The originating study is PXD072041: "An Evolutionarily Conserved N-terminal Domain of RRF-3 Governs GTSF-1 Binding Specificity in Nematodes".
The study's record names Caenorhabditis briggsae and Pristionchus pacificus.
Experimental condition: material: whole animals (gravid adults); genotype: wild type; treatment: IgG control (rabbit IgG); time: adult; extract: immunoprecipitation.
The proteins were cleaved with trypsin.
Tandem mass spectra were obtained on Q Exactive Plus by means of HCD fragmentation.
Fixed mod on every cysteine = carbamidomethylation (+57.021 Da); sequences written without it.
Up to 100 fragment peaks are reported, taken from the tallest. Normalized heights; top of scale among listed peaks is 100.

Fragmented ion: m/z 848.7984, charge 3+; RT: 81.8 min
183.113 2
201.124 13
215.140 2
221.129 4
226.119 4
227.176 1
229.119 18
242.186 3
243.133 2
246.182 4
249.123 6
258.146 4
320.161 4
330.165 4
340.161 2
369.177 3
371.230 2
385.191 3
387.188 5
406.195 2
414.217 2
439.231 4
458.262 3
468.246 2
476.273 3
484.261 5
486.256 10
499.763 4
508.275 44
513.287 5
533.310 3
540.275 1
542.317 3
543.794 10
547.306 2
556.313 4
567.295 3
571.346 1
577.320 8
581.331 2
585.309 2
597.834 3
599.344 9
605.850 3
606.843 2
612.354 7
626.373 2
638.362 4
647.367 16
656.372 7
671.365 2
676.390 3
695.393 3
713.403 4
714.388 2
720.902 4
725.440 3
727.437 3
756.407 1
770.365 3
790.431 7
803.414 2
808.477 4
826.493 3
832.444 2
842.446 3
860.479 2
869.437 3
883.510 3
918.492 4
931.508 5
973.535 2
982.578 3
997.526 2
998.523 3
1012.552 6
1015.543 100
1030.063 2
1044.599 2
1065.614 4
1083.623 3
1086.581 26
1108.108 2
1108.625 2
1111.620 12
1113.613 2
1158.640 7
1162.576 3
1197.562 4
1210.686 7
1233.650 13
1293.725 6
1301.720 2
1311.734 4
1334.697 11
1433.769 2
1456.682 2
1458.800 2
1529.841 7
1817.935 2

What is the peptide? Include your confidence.
1) VETGVIKPGMVVTFAPQNVTTEVK (0.99)

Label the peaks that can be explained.
- a2, 201.12
- internal-TF-CO, 221.13
- internal-PQ, 226.12
- b2, 229.12
- internal-IK, 242.19
- y2, 246.18
- internal-TF, 249.12
- internal-TGV, 258.15
- internal-TFA, 320.16
- b3, 330.17
- internal-PQN, 340.16
- b4-H2O, 369.18
- internal-TGVI, 371.23
- internal-PGMV, 385.19
- b4, 387.19
- internal-KPGM, 414.22
- internal-PQNV, 439.23
- y4-H2O, 458.26
- b5-H2O, 468.25
- y4, 476.27
- internal-PGMVV, 484.26
- b5, 486.26
- y9-NH3^2+, 499.76
- y9^2+, 508.28
- internal-PQNVT, 540.28
- y10^2+, 543.79
- b11-H2O^2+, 547.31
- b11^2+, 556.31
- a6, 571.35
- y5, 577.32
- b6-H2O, 581.33
- internal-PGMVVT, 585.31
- b6, 599.34
- b12^2+, 605.85
- b13-H2O^2+, 647.37
- b13^2+, 656.37
- y6, 676.39
- b14-H2O^2+, 720.90
- b7, 727.44
- y7, 790.43
- y15^2+, 832.44
- y8, 918.49
- y18^2+, 973.54
- y9-H2O, 997.53
- y9-NH3, 998.52
- b10, 1012.55
- y9, 1015.54
- y19^2+, 1030.06
- a11, 1083.62
- y10, 1086.58
- y21^2+, 1108.11
- b11, 1111.62
- y22^2+, 1158.64
- b12, 1210.69
- y11, 1233.65
- b13-H2O, 1293.73
- b13, 1311.73
- y12, 1334.70
- y13, 1433.77
- b14, 1458.80
- b15, 1529.84
- y17, 1817.94

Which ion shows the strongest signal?
The peak at m/z 1015.543 is assigned to y9, which represents the last 9 residues (PQNVTTEVK), charge 1+.